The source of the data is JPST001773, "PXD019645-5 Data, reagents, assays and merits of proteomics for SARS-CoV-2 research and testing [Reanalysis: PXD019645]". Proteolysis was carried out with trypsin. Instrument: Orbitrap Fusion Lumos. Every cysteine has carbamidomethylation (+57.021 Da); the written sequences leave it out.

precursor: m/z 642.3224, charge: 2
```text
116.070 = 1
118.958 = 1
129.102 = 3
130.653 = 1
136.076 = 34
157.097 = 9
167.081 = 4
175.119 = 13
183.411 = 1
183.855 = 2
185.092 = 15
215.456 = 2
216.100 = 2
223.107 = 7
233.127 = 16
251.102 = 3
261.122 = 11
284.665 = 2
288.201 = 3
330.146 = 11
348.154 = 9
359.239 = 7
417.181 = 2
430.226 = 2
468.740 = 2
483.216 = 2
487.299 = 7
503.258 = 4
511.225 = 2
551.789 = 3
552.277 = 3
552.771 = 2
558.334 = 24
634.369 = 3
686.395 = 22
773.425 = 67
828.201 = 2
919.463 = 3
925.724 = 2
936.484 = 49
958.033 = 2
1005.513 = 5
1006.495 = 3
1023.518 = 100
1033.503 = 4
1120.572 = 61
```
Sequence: YPSYSQAQALR
ID confidence: confident
PTMs: none | Monoisotopic mass: 1282.6306 Da | Bond coverage: 10 of 10 | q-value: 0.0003
Peak assignments:
1023.518,y9+
773.425,y7+
1120.572,y10+
936.484,y8+
136.076,imm(Y)
558.334,y5+
686.395,y6+
233.127,a2+
185.092,internal PS
175.119,y1+
261.122,b2+
330.146,b3-H2O+
157.097,internal PS-CO
348.154,b3+
359.239,y3+
487.299,y4+
223.107,internal SY-CO
1005.513,y9-H2O+
167.081,internal PS-H2O
503.258,y9-H2O++
251.102,internal SY
288.201,y2+
551.789,y10-H2O++
552.277,y10-NH3++
919.463,y8-NH3+
1006.495,y9-NH3+
511.225,b4+
468.740,y8++